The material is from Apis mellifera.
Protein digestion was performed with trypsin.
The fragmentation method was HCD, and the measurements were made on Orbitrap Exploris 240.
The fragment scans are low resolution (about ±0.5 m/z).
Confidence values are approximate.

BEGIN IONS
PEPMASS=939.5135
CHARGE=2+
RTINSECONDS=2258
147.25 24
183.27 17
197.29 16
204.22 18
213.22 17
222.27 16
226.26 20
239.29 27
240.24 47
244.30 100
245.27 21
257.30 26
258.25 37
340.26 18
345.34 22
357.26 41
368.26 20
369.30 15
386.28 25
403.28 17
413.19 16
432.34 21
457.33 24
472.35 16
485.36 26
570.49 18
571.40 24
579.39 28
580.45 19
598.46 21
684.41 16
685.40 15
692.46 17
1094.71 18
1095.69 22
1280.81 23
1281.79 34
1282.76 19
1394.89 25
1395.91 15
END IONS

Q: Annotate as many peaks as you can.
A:
147.25 → y1
226.26 → y2-H2O
239.29 → b2-H2O
240.24 → b2-NH3
244.30 → y2
257.30 → b2
345.34 → y3
368.26 → b3-H2O
386.28 → b3
432.34 → y4
457.33 → a4
485.36 → b4
570.49 → a5
579.39 → y5
598.46 → b5
692.46 → y6
1094.71 → y10
1280.81 → y12
1281.79 → b12-H2O

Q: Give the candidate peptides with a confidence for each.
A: KQEVISVSSEVLFSTPK
P(correct): 99%

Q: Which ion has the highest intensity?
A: For m/z 244.30, the assignment is y2: the last 2 residues (PK), charge 1+.